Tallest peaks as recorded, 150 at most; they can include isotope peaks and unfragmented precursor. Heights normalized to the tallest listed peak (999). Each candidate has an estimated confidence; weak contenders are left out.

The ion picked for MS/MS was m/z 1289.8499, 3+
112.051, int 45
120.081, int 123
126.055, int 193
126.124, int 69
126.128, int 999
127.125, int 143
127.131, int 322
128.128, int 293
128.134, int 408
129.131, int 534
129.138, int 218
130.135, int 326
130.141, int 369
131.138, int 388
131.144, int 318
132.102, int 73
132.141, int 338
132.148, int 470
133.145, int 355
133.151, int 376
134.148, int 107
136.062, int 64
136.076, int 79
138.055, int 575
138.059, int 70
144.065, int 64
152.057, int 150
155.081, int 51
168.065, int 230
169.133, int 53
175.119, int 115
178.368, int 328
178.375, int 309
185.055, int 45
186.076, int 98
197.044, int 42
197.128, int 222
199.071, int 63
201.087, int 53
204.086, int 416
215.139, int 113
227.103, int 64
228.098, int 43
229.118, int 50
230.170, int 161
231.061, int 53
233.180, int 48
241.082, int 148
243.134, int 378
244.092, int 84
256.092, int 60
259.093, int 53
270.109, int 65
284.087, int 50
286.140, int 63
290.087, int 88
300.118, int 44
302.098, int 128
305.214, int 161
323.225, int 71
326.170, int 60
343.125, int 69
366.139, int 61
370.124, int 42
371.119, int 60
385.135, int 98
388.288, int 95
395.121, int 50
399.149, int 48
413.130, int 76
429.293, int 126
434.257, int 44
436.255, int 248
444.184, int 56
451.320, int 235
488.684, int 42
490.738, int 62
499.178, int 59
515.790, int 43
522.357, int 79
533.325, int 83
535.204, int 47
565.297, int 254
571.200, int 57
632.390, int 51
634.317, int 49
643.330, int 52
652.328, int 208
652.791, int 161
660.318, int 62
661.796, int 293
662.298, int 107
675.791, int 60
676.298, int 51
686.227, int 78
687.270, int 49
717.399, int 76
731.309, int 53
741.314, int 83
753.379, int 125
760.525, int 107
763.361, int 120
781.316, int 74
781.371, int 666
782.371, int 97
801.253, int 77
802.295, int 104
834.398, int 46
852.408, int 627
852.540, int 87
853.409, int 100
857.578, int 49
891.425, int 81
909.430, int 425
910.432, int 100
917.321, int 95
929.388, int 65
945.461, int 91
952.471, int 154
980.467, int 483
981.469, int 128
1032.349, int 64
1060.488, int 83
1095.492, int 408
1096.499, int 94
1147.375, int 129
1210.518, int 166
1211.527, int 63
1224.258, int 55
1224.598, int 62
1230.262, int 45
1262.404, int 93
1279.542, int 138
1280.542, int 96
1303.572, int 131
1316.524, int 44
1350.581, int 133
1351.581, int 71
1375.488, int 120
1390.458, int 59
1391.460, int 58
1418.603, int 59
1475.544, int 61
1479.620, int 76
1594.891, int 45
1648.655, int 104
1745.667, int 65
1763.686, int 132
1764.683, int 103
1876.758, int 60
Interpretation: [TMTpro]-MESEAGADDS[Phospho]AEEGDLLDDDDNEDRGDDQLEL (confidence 99%)
Modified residues: a TMTpro tag on the N-terminus and phosphorylation on S10; Monoisotopic mass: 3866.5282 Da; Mass error: -0.1 ppm; Share of listed intensity explained: 58%; Bond coverage: 15 of 31; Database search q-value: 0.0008; Source protein: Heterogeneous nuclear ribonucleoproteins C1/C2 (Hnrnpc, Q9Z204); Location: 259-290; Order taken from the database: S10-L16, L17-D18, N22-E23, R25-L32
Assigned peaks: reporter at 126.128, b(4) at 781.371, b(5) at 852.408, reporter at 129.131, b(7) at 980.467, reporter at 132.148, b(6) at 909.430, b(8) at 1095.492, reporter at 128.134, reporter at 131.138, y(2)-H2O at 243.134, reporter at 133.151, reporter at 130.141, reporter at 133.145, reporter at 132.141, reporter at 130.135, reporter at 127.131, reporter at 131.144, reporter at 128.128, b(2) at 565.297, b(1) at 436.255, reporter at 129.138, b(3) at 652.328, b(9) at 1210.518, intact tag at 305.214, a(7) at 952.471, reporter at 127.125, b(10)-H3PO4 at 1279.542, b(11)-H3PO4 at 1350.581, y(11) at 1303.572, internal-ADD at 302.098, b(7) M+1 at 981.469, a(4) at 753.379, b(4)-H2O at 763.361, reporter at 134.148, y(14) at 1648.655, b(6) M+1 at 910.432, b(5) M+1 at 853.409, b(4) M+1 at 782.371, b(10)-H3PO4 M+1 at 1280.542, b(8) M+1 at 1096.499, y(8) at 945.461, internal-GAD at 244.092, y(9) at 1060.488, b(6)-H2O at 891.425, b(12)-H3PO4 at 1479.620, b(11)-H3PO4 M+1 at 1351.581, reporter at 126.124, b(9) M+1 at 1211.527, internal-GDL at 286.140, y(16) at 1876.758, y(12) at 1418.603, internal-DRGD at 444.184, b(3)-H2O at 634.317, b(5)-H2O at 834.398

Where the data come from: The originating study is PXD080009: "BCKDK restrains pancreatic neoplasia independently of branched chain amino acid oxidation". Sample organism: Mus musculus. Experimental condition: material: pancreas tissue; extract: phosphopeptide enrichment (Fe-NTA). Enzyme: trypsin. Instrument: Orbitrap Fusion Lumos (fragmentation by HCD).